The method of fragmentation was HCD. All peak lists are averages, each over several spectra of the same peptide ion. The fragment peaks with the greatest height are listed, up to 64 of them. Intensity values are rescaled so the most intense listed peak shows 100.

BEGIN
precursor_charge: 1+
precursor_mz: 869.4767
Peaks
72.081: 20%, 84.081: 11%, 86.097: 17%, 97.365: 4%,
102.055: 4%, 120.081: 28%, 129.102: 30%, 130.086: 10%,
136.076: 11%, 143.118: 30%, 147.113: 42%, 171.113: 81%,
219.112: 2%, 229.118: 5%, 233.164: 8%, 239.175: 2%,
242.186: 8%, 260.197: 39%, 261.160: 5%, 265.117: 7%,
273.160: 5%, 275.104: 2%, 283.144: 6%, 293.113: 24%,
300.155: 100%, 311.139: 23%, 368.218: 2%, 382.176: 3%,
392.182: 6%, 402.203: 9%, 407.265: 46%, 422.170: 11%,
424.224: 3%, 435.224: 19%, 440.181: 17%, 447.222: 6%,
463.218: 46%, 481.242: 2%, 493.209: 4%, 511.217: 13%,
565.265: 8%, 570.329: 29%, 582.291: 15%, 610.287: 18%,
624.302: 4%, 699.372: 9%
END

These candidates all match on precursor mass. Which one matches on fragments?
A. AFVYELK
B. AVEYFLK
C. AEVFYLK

Option B. Matched fragment ions of the b and y series: 5 for A, 9 for B and 6 for C.

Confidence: secure
Peak identities: {"y1": 147.113, "y2": 260.197, "y3": 407.265, "y4": 570.329, "y5": 699.372, "b2": 171.113, "b3": 300.155, "b4": 463.218, "b5": 610.287, "y1-18": 129.102, "y2-18": 242.186, "a2": 143.118, "a4": 435.224, "a5": 582.291, "int VE": 229.118, "int FL-28": 233.164, "int FL": 261.160, "int EY-28": 265.117, "int EY-18": 275.104, "int YF-28": 283.144, "int EY": 293.113, "int YF": 311.139, "int VEY": 392.182, "int EYF-18": 422.170, "int YFL": 424.224, "int EYF": 440.181, "V immonium": 72.081, "K-17 immonium": 84.081, "L/I immonium": 86.097, "E immonium": 102.055, "F immonium": 120.081, "Y immonium": 136.076}